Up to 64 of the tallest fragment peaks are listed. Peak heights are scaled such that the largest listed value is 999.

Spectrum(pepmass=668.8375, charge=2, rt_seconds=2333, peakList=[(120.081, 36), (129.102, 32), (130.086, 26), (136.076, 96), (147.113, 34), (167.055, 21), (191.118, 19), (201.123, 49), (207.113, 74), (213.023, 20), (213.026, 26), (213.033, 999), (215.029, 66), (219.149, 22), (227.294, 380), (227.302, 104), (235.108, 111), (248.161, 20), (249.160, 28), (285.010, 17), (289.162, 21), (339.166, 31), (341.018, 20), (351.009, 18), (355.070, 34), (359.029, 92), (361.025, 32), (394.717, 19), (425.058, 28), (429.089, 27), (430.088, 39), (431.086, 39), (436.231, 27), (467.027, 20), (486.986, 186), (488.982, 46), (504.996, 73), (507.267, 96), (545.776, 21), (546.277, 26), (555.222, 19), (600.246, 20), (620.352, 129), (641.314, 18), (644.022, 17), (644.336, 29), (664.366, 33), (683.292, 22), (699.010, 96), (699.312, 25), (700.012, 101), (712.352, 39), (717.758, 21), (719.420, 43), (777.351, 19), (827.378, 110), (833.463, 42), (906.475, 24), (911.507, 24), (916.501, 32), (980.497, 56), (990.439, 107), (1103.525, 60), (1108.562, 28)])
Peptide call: EVQM(+15.99)NVLAFNR
Conf.: confident
Modified residues: oxidation on M4; Precursor error: -0.1 ppm; Explained intensity: 15%; Bonds covered: 8 of 10; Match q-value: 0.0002; Source protein: V-type proton ATPase subunit d 2 (ATP6V0D2, Q8N8Y2); Position in protein: 297-307; Taxon: Homo sapiens; Observed mass: 1335.660 Da
Peak labels: {"289.162": "y2", "436.231": "y3", "507.267": "y4", "620.352": "y5", "719.420": "y6", "833.463": "y7", "980.497": "y8", "1108.562": "y9", "916.501": "y8-CH4SO", "339.166": "b3-H2O", "600.246": "b5-H2O", "699.312": "b6-H2O", "201.123": "a2", "120.081": "imm. F"}
Apparently also in the isolation window: YALYDATYETK, charge 2, m/z 669.32; its peaks: y1 147.113, b2 235.108, y2 248.161, y5 641.314, y6 712.352, y7 827.378, y8 990.439, y9 1103.525

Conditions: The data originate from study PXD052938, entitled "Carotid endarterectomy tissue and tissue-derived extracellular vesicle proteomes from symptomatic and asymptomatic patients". The sample material stems from Homo sapiens. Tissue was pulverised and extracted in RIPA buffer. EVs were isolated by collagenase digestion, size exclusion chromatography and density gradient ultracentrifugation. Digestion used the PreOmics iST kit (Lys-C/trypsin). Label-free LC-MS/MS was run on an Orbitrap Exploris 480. Digestion enzyme: trypsin. Data were collected with HCD fragmentation on Orbitrap Exploris 480.